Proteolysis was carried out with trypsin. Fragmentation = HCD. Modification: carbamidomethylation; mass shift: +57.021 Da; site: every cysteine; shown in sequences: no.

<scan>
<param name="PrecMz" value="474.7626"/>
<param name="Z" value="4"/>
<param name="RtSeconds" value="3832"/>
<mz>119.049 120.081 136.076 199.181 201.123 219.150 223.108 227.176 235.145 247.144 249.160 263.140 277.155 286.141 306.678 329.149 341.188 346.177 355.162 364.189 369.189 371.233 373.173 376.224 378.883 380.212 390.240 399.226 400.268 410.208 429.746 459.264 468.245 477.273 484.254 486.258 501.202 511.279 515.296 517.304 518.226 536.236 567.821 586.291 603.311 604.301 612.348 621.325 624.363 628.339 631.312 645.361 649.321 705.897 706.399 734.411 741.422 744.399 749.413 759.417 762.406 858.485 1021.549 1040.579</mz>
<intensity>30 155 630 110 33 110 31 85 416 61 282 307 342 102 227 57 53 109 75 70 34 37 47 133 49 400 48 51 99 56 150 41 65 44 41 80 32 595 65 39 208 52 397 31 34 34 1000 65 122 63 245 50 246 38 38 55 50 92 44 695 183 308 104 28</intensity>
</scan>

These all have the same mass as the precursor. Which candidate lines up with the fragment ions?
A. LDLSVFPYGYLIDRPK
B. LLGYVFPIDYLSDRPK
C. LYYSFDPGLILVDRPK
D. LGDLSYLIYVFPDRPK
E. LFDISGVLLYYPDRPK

LGDLSYLIYVFPDRPK, choice D. b and y ions with a match: 4 for A, 3 for B, 3 for C, 21 for D and 4 for E.

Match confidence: near certain
Fragment matches: 400.268 = y3, 515.296 = y4, 612.348 = y5, 306.678 = y5++, 759.417 = y6, 380.212 = y6++, 858.485 = y7, 429.746 = y7++, 1021.549 = y8, 511.279 = y8++, 341.188 = y8+++, 567.821 = y9++, 378.883 = y9+++, 624.363 = y10++, 705.897 = y11++, 749.413 = y12++, 286.141 = b3, 399.226 = b4, 486.258 = b5, 649.321 = b6, 762.406 = b7, 468.245 = b5-H2O, 631.312 = b6-H2O, 744.399 = b7-H2O, 371.233 = a4, 621.325 = a6, 734.411 = a7, 199.181 = LI-CO internal, 201.123 = LS internal, 219.150 = VF-CO internal, 227.176 = LI internal, 235.145 = YV-CO internal, 247.144 = VF internal, 249.160 = YL-CO internal, 263.140 = YV internal, 277.155 = YL internal, 346.177 = LSY-H2O internal, 364.189 = LSY internal, 369.189 = PDR internal, 373.173 = GDLS internal, 376.224 = IYV internal, 390.240 = YLI internal, 410.208 = YVF internal, 477.273 = LSYL internal, 120.081 = imm. F, 136.076 = imm. Y, 706.399 = y11++ iso1